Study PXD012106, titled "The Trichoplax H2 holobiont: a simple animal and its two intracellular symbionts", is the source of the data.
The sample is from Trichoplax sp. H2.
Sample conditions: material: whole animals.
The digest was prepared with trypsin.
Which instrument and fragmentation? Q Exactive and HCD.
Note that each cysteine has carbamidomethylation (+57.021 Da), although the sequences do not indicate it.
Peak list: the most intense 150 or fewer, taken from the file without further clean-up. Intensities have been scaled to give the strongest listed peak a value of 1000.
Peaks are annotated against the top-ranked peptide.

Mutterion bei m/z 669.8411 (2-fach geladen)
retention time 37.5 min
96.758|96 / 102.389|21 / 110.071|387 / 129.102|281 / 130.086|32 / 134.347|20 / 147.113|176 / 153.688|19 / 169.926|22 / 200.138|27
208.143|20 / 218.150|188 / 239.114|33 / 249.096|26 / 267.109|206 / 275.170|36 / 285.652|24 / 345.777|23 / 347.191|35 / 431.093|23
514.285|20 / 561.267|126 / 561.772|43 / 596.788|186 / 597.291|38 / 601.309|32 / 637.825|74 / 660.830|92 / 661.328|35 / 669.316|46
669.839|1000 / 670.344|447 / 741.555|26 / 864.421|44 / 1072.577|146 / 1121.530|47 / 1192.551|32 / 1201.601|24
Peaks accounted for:
- 147.113: y1 +K
- 218.150: y2 +A
- 347.191: y3 +E
- 1072.577: y9
- 1201.601: y10 +E
- 601.309: y10 2+
- 267.109: b2 +HE
- 864.421: b7
- 1121.530: b9 +QE
- 561.267: b9 2+
- 1192.551: b10 +A
- 596.788: b10 2+
- 129.102: y1-H2O
- 130.086: y1-NH3
- 200.138: y2-H2O
- 249.096: b2-H2O
- 239.114: a2
- 660.830: parent-H2O 2+
- 669.839: parent 2+
- 110.071: imm. H
- 561.772: b9 2+ M+1
- 597.291: b10 2+ M+1
- 661.328: parent-H2O 2+ M+1
- 670.344: parent 2+ M+1
Putative IDs:
- HEAQRLEQEAK - 99%
PTMs: none; Precursor mass error: -0.8 ppm; Intensity explained: 89%; Bonds covered: 6 of 10; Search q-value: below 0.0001; Neutral mass: 1337.668 Da; Stretches of unproven order: A3-E7